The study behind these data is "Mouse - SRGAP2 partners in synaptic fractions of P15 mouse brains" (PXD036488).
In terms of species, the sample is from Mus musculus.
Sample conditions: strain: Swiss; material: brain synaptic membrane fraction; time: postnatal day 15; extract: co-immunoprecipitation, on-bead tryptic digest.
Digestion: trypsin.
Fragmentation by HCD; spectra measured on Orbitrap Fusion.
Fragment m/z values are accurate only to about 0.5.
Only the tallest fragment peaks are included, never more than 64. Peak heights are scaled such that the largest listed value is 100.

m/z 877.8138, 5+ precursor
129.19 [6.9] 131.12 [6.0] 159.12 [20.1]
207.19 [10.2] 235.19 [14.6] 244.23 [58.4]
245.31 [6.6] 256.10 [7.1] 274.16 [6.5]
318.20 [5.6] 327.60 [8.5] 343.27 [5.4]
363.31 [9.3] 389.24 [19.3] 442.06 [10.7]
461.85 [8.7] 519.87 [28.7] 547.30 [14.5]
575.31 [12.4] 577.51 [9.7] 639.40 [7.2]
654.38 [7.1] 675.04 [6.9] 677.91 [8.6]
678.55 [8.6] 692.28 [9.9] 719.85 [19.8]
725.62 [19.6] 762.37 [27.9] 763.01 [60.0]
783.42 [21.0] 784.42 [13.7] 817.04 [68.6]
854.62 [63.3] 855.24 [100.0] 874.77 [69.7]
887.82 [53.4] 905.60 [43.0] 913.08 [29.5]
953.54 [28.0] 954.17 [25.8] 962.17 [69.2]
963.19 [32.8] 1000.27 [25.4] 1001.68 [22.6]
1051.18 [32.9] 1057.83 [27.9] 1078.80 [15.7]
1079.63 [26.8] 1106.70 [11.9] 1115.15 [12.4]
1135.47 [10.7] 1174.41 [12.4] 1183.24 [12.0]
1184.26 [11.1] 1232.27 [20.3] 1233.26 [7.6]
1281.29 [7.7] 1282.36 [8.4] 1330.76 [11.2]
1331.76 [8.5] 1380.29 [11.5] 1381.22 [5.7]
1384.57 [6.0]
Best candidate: ASDDWWEGRHNGIDGLIPHQYIVVQDTEDGVVERSS(+79.97)PK (leaning) / ASDDWWEGRHNGIDGLIPHQYIVVQDTEDGVVERS(+79.97)SPK (doubtful)
From protein: SLIT-ROBO Rho GTPase-activating protein 2 (Srgap2, Q91Z67)
Location: 761-798
Species: Mus musculus
Fragment ions, taking the likeliest candidate: y2 244.23, y5 654.38, y5²⁺ 327.60, y6 783.42, y9²⁺ 519.87, y10²⁺ 577.51, y12²⁺ 692.28, y16²⁺ 913.08, y18²⁺ 1051.18, y19²⁺ 1115.15, y21²⁺ 1232.27, b3 274.16, b4 389.24, b5 575.31, b11²⁺ 677.91, b13²⁺ 763.01, b16²⁺ 905.60, b17²⁺ 962.17, b19³⁺ 719.85, b21³⁺ 817.04, b22²⁺ 1281.29, b22³⁺ 854.62, b23²⁺ 1330.76, b23³⁺ 887.82, b24²⁺ 1380.29, y1-H2O 129.19, y6-H3PO4²⁺ 343.27, y10-H2O 1135.47, y21-H3PO4²⁺ 1183.24, b3-H2O 256.10, a2 131.12, a5 547.30, b26³⁺ or b18-H2O²⁺ 1001.68